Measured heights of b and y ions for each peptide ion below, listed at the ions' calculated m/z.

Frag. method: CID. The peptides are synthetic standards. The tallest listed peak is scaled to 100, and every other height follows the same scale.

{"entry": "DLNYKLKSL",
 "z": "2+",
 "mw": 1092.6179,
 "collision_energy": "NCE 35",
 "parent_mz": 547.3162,
 "data": {"219.134": [21, "y2"],"229.118": [11, "b2"],"343.161": [17, "b3"],"347.229": [11, "y3"],"374.205": [1, "b6^2+"],"376.239": [1, "y6^2+"],"433.261": [44, "y7^2+"],"438.253": [12, "b7^2+"],"460.313": [19, "y4"],"481.769": [100, "b8^2+"],"489.803": [86, "y8^2+"],"506.225": [21, "b4"],"588.408": [21, "y5"],"634.320": [4, "b5"],"747.404": [28, "b6"],"751.471": [25, "y6"],"865.514": [25, "y7"],"875.499": [42, "b7"],"962.531": [3, "b8"],"978.598": [1, "y8"]}}

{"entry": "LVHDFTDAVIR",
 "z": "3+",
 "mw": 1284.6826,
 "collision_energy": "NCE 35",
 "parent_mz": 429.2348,
 "data": {"144.605": [1, "y2^2+"],"175.119": [6, "y1"],"194.139": [8, "y3^2+"],"213.160": [2, "b2"],"229.658": [10, "y4^2+"],"233.126": [1, "b4^2+"],"287.171": [13, "y5^2+"],"288.203": [100, "y2"],"306.661": [1, "b5^2+"],"337.695": [7, "y6^2+"],"350.219": [2, "b3"],"357.184": [26, "b6^2+"],"387.271": [74, "y3"],"411.229": [13, "y7^2+"],"414.698": [55, "b7^2+"],"450.217": [43, "b8^2+"],"458.309": [43, "y4"],"465.246": [4, "b4"],"499.751": [23, "b9^2+"],"537.272": [6, "y9^2+"],"556.293": [3, "b10^2+"],"573.336": [45, "y5"],"586.807": [2, "y10^2+"],"612.314": [6, "b5"],"674.383": [2, "y6"],"713.362": [13, "b6"],"821.452": [1, "y7"],"828.389": [10, "b7"],"899.426": [14, "b8"],"936.479": [1, "y8"],"998.494": [1, "b9"]}}

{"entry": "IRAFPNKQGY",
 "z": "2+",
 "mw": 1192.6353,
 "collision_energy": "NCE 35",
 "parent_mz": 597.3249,
 "data": {"182.081": [5, "y1"],"239.103": [4, "y2"],"270.192": [7, "b2"],"293.179": [1, "b5^2+"],"305.153": [1, "y5^2+"],"341.230": [4, "b3"],"350.200": [9, "b6^2+"],"353.680": [1, "y6^2+"],"367.161": [11, "y3"],"414.248": [6, "b7^2+"],"427.214": [1, "y7^2+"],"462.732": [2, "y8^2+"],"478.277": [68, "b8^2+"],"488.298": [69, "b4"],"495.256": [9, "y4"],"506.788": [29, "b9^2+"],"540.783": [6, "y9^2+"],"585.351": [8, "b5"],"609.299": [2, "y5"],"699.394": [25, "b6"],"706.352": [34, "y6"],"827.489": [100, "b7"],"853.420": [3, "y7"],"924.457": [7, "y8"],"955.547": [3, "b8"],"1012.569": [3, "b9"]}}

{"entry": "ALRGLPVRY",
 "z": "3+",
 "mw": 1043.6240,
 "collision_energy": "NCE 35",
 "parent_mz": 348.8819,
 "data": {"169.595": [1, "y2^2+"],"171.118": [2, "b3^2+"],"182.081": [1, "y1"],"185.128": [1, "b2"],"199.629": [1, "b4^2+"],"219.129": [1, "y3^2+"],"267.655": [100, "y4^2+"],"304.698": [14, "b6^2+"],"324.197": [1, "y5^2+"],"338.182": [3, "y2"],"341.230": [3, "b3"],"352.708": [1, "y6^2+"],"354.232": [2, "b7^2+"],"398.251": [5, "b4"],"430.759": [6, "y7^2+"],"432.282": [3, "b8^2+"],"437.251": [9, "y3"],"487.301": [2, "y8^2+"],"511.335": [45, "b5"],"534.303": [54, "y4"],"608.388": [1, "b6"],"647.388": [1, "y5"],"704.409": [1, "y6"]}}

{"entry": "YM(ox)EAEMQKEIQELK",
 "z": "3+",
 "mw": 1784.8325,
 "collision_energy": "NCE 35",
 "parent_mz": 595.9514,
 "data": {"195.123": [1, "y3^2+"],"259.153": [1, "y4^2+"],"260.197": [4, "y2"],"311.106": [7, "b2"],"315.695": [1, "y5^2+"],"380.216": [1, "y6^2+"],"389.239": [1, "y3"],"440.149": [3, "b3"],"444.263": [2, "y7^2+"],"508.293": [1, "y8^2+"],"511.186": [2, "b4"],"514.215": [1, "b8^2+"],"517.298": [2, "y4"],"573.813": [6, "y9^2+"],"578.736": [3, "b9^2+"],"630.382": [4, "y5"],"635.278": [1, "b10^2+"],"638.334": [5, "y10^2+"],"640.228": [3, "b5"],"673.853": [19, "y11^2+"],"699.307": [1, "b11^2+"],"738.374": [100, "y12^2+"],"759.425": [6, "y6"],"763.829": [6, "b12^2+"],"771.269": [1, "b6"],"811.892": [23, "y13^2+"],"820.371": [1, "b13^2+"],"887.520": [3, "y7"],"899.327": [2, "b7"],"1015.578": [1, "y8"],"1027.422": [1, "b8"],"1156.465": [1, "b9"],"1269.549": [1, "b10"],"1275.661": [1, "y10"],"1397.608": [1, "b11"],"1526.650": [1, "b12"]}}

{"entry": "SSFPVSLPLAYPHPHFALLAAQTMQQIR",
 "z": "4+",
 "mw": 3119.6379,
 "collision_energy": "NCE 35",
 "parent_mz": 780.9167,
 "data": {"288.203": [14, "y2"],"322.140": [12, "b3"],"338.184": [2, "y5^2+"],"388.708": [5, "y6^2+"],"416.262": [22, "y3"],"419.193": [4, "b4"],"452.737": [7, "y7^2+"],"488.256": [7, "y8^2+"],"518.261": [8, "b5"],"523.774": [3, "y9^2+"],"543.296": [1, "y14^3+"],"544.284": [57, "b15^3+"],"544.320": [57, "y4"],"575.647": [3, "y15^3+"],"580.316": [4, "y10^2+"],"593.307": [2, "b16^3+"],"605.293": [6, "b6"],"621.333": [1, "y16^3+"],"636.858": [2, "y11^2+"],"653.684": [1, "y17^3+"],"654.681": [5, "b18^3+"],"672.377": [2, "y12^2+"],"675.361": [82, "y5"],"692.375": [42, "b19^3+"],"698.867": [4, "b13^2+"],"708.039": [3, "y18^3+"],"716.054": [16, "b20^3+"],"718.377": [24, "b7"],"731.718": [5, "y19^3+"],"747.393": [5, "b14^2+"],"769.412": [8, "y20^3+"],"776.408": [19, "y6"],"801.763": [9, "y21^3+"],"814.440": [10, "y14^2+"],"815.922": [52, "b15^2+"],"816.102": [52, "b23^3+"],"839.458": [7, "y22^3+"],"859.782": [14, "b24^3+"],"862.967": [29, "y15^2+"],"868.469": [18, "y23^3+"],"889.457": [1, "b16^2+"],"901.492": [13, "y24^3+"],"902.468": [21, "b25^3+"],"904.467": [34, "y7"],"924.975": [34, "b17^2+"],"928.514": [100, "b9"],"931.496": [7, "y16^2+"],"945.155": [84, "b26^3+"],"975.504": [20, "y8"],"980.023": [8, "y17^2+"],"981.517": [13, "b18^2+"],"982.849": [54, "b27^3+"],"982.865": [54, "y26^3+"],"999.551": [1, "b10"],"1038.059": [9, "b19^2+"],"1046.541": [9, "y9"],"1061.554": [4, "y18^2+"],"1073.578": [15, "b20^2+"],"1097.073": [3, "y19^2+"],"1109.096": [21, "b21^2+"],"1153.615": [1, "y20^2+"],"1159.625": [2, "y10"],"1162.614": [1, "b11"],"1173.126": [20, "b22^2+"],"1202.141": [6, "y21^2+"],"1223.650": [13, "b23^2+"],"1258.683": [1, "y22^2+"],"1259.667": [1, "b12"],"1272.709": [1, "y11"],"1289.170": [3, "b24^2+"],"1343.746": [1, "y12"],"1353.199": [1, "b25^2+"],"1400.260": [1, "y25^2+"],"1417.228": [2, "b26^2+"]}}

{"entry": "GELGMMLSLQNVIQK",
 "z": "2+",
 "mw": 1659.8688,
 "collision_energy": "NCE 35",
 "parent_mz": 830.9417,
 "data": {"275.171": [7, "y2"],"300.155": [2, "b3"],"357.177": [3, "b4"],"388.255": [31, "y3"],"465.274": [1, "y8^2+"],"487.324": [14, "y4"],"488.217": [10, "b5"],"587.337": [2, "y10^2+"],"601.367": [48, "y5"],"619.258": [16, "b6"],"652.857": [2, "y11^2+"],"681.368": [7, "y12^2+"],"729.425": [54, "y6"],"732.342": [40, "b7"],"737.910": [21, "y13^2+"],"802.431": [12, "y14^2+"],"819.374": [18, "b8"],"842.509": [32, "y7"],"929.541": [100, "y8"],"932.458": [22, "b9"],"1042.625": [51, "y9"],"1060.517": [22, "b10"],"1173.666": [34, "y10"],"1174.559": [23, "b11"],"1273.628": [38, "b12"],"1304.707": [5, "y11"],"1361.728": [5, "y12"],"1386.712": [26, "b13"],"1514.771": [26, "b14"]}}

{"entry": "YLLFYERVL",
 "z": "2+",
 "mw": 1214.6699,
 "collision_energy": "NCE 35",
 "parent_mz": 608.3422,
 "data": {"231.170": [5, "y2"],"258.661": [1, "y4^2+"],"277.155": [70, "b2"],"340.192": [1, "y5^2+"],"387.271": [13, "y3"],"390.239": [36, "b3"],"413.727": [1, "y6^2+"],"470.269": [19, "y7^2+"],"493.261": [30, "b7^2+"],"516.314": [35, "y4"],"526.811": [2, "y8^2+"],"537.307": [21, "b4"],"542.795": [62, "b8^2+"],"679.377": [91, "y5"],"700.370": [13, "b5"],"826.446": [100, "y6"],"829.413": [7, "b6"],"939.530": [97, "y7"],"985.514": [15, "b7"],"1052.614": [2, "y8"],"1084.583": [14, "b8"]}}

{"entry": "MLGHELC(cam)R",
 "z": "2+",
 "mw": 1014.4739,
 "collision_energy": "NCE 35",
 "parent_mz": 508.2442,
 "data": {"175.119": [4, "y1"],"220.110": [1, "b4^2+"],"245.132": [9, "b2"],"289.142": [1, "y4^2+"],"302.153": [4, "b3"],"335.150": [9, "y2"],"341.173": [1, "b6^2+"],"357.671": [34, "y5^2+"],"386.182": [100, "y6^2+"],"421.188": [2, "b7^2+"],"439.212": [13, "b4"],"442.724": [41, "y7^2+"],"448.234": [24, "y3"],"568.255": [14, "b5"],"577.276": [44, "y4"],"681.339": [6, "b6"],"714.335": [14, "y5"],"771.357": [78, "y6"],"841.370": [7, "b7"],"884.441": [10, "y7"]}}

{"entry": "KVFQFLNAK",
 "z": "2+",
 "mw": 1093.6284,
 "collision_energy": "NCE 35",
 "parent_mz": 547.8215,
 "data": {"218.150": [9, "y2"],"223.142": [1, "y4^2+"],"228.171": [9, "b2"],"252.152": [1, "b4^2+"],"332.193": [14, "y3"],"375.239": [7, "b3"],"382.229": [1, "b6^2+"],"434.240": [7, "y7^2+"],"439.250": [3, "b7^2+"],"445.277": [12, "y4"],"474.769": [6, "b8^2+"],"503.298": [14, "b4"],"592.345": [21, "y5"],"650.366": [8, "b5"],"720.404": [16, "y6"],"763.450": [14, "b6"],"867.472": [100, "y7"],"877.493": [10, "b7"],"948.530": [18, "b8"],"966.541": [63, "y8"]}}

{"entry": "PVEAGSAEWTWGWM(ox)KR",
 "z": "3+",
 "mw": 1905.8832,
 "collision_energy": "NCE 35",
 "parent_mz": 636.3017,
 "data": {"197.128": [3, "b2"],"303.214": [1, "y2"],"326.171": [4, "b3"],"347.179": [1, "y5^2+"],"397.208": [2, "b4"],"440.218": [1, "y6^2+"],"450.249": [1, "y3"],"454.230": [1, "b5"],"490.742": [2, "y7^2+"],"541.262": [1, "b6"],"583.782": [1, "y8^2+"],"612.299": [1, "b7"],"636.329": [1, "y4"],"648.303": [1, "y9^2+"],"683.822": [3, "y10^2+"],"693.350": [4, "y5"],"727.338": [4, "y11^2+"],"741.341": [2, "b8"],"755.848": [16, "y12^2+"],"791.367": [21, "y13^2+"],"855.888": [100, "y14^2+"],"866.893": [1, "b15^2+"],"879.429": [2, "y6"],"905.422": [13, "y15^2+"],"927.421": [1, "b9"],"980.477": [1, "y7"],"1028.468": [1, "b10"],"1166.556": [1, "y8"],"1295.599": [1, "y9"]}}

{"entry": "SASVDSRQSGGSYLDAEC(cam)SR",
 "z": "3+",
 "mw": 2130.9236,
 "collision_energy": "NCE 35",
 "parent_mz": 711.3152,
 "data": {"246.108": [2, "b3"],"262.151": [5, "y2"],"276.116": [1, "y4^2+"],"311.634": [1, "y5^2+"],"345.177": [2, "b4"],"352.172": [1, "b7^2+"],"369.148": [1, "y6^2+"],"422.182": [22, "y3"],"425.690": [7, "y7^2+"],"460.204": [7, "b5"],"488.228": [1, "b10^2+"],"507.221": [12, "y8^2+"],"516.739": [5, "b11^2+"],"547.236": [2, "b6"],"551.224": [51, "y4"],"560.255": [12, "b12^2+"],"579.248": [4, "y10^2+"],"607.759": [8, "y11^2+"],"622.261": [36, "y5"],"641.787": [39, "b13^2+"],"651.275": [4, "y12^2+"],"698.329": [57, "b14^2+"],"703.337": [13, "b7"],"715.304": [1, "y13^2+"],"737.288": [100, "y6"],"755.842": [38, "b15^2+"],"791.361": [22, "b16^2+"],"793.355": [4, "y14^2+"],"831.396": [6, "b8"],"836.871": [19, "y15^2+"],"850.372": [58, "y7"],"855.882": [23, "b17^2+"],"894.384": [38, "y16^2+"],"918.428": [6, "b9"],"935.897": [9, "b18^2+"],"943.919": [7, "y17^2+"],"975.449": [6, "b10"],"979.413": [11, "b19^2+"],"987.435": [45, "y18^2+"],"1013.436": [12, "y8"],"1022.953": [1, "y19^2+"],"1032.470": [3, "b11"],"1100.468": [3, "y9"],"1119.503": [7, "b12"],"1157.489": [3, "y10"],"1214.511": [2, "y11"],"1282.566": [6, "b13"],"1301.543": [1, "y12"],"1395.650": [1, "b14"],"1510.677": [1, "b15"]}}